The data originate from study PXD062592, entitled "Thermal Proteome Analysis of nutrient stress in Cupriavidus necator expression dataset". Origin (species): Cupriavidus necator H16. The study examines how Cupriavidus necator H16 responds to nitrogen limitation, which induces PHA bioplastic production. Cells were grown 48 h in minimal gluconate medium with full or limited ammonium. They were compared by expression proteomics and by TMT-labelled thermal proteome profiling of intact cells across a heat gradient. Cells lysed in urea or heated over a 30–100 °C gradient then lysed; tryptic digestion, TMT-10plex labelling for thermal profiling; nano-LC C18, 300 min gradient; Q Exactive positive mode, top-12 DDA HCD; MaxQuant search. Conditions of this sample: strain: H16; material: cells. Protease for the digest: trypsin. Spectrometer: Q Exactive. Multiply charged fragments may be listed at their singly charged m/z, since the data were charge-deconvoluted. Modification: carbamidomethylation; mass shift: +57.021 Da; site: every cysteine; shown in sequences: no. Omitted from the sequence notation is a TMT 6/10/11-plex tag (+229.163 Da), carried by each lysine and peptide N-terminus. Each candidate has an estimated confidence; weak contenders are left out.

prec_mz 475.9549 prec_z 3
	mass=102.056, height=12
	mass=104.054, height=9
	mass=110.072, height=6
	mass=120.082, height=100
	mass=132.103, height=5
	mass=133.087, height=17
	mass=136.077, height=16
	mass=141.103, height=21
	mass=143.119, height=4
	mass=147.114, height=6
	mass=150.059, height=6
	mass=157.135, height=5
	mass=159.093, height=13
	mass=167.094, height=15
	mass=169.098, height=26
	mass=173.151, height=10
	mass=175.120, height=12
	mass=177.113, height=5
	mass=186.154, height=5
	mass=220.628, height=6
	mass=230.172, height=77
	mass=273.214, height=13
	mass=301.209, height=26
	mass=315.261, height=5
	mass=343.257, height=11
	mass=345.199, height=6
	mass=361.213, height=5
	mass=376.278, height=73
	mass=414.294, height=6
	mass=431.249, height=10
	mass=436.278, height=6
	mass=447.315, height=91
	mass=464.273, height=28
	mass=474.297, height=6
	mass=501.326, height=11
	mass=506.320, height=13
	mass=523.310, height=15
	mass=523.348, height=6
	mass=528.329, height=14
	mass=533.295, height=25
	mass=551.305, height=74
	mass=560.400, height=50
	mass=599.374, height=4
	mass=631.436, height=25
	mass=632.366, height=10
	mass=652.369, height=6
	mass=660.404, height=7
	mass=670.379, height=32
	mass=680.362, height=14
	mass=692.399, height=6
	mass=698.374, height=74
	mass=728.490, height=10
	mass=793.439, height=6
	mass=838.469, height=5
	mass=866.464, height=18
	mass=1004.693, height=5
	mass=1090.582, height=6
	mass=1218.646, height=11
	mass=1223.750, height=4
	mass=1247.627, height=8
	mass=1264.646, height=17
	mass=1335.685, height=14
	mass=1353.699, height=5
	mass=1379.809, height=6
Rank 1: AYSFPALAK [99%]
Modified residues: only the fixed ones
Formula: C63[13C]8H110N12[15N]2O16
Calculated monoisotopic mass: 1424.8433 Da
Error: -0.3 ppm
Backbone bonds with an ion: 8 of 8
Protein: Enoyl-[acyl-carrier-protein] reductase [NADH] (fabI1, Q0K919)
Position in protein: 121-129
Organism: Cupriavidus necator
Termini: one end was not made by the enzyme
Residues whose order the peaks leave open: none
Annotation: Imm-F (120.08), y2 (447.32), whole tag (230.17), b3 (551.31), b4 (698.37), y1 (376.28), y3 (560.40), a4 (670.38), b2 (464.27), b1 (301.21), internal PA (169.10), y4 (631.44), b3-H2O (533.30), internal PA-CO (141.10), b6 (866.46), Imm-Y (136.08), a3 (523.31), b4-H2O (680.36), a1 (273.21), y5 (728.49), a2 (436.28), a6 (838.47)